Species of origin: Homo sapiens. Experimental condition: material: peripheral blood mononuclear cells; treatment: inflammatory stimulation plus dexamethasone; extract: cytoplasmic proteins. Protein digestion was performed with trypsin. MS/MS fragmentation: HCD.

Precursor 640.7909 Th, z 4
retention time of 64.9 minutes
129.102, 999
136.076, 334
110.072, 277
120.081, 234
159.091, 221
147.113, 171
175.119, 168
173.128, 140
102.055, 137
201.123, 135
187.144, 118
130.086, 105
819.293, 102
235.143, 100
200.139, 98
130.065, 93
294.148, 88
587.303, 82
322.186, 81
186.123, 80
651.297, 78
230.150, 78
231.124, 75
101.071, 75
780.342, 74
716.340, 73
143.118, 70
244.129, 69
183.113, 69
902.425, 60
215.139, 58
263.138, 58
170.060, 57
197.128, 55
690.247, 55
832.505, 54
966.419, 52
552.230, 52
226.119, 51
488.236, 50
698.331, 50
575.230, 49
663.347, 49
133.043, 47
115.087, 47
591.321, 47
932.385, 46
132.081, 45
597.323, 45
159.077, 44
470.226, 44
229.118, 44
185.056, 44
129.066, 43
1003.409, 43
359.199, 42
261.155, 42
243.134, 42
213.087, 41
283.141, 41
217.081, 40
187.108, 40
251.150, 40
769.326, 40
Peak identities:
147.11 → y1 +K
294.15 → y2 +M[+15.9949]
552.23 → y4 +EE
651.30 → y5 +V
780.34 → y6 +E
966.42 → y7 +W
244.13 → b2 +KD
575.23 → b5 +DTD
690.25 → b6 +D
819.29 → b7 +E
932.39 → b8 +I
1003.41 → b9 +A
129.10 → y1-H2O
130.09 → y1-NH3
230.15 → y2-CH4SO
488.24 → y4-CH4SO
587.30 → y5-CH4SO
716.34 → y6-CH4SO
902.43 → y7-CH4SO
226.12 → b2-H2O
102.06 → E immonium
136.08 → Y immonium
159.09 → W immonium
Call: KDDTDDEIAKYDGKWEVEEM[+15.9949]K, probability 0.99
Chemical formula: C109H166N26O43S
Mass error: +0.9 ppm
Bonds covered: 12 of 20
Neutral mass: 2559.134 Da
Stretches of unproven order: K1-D2, D3-D5, K10-K14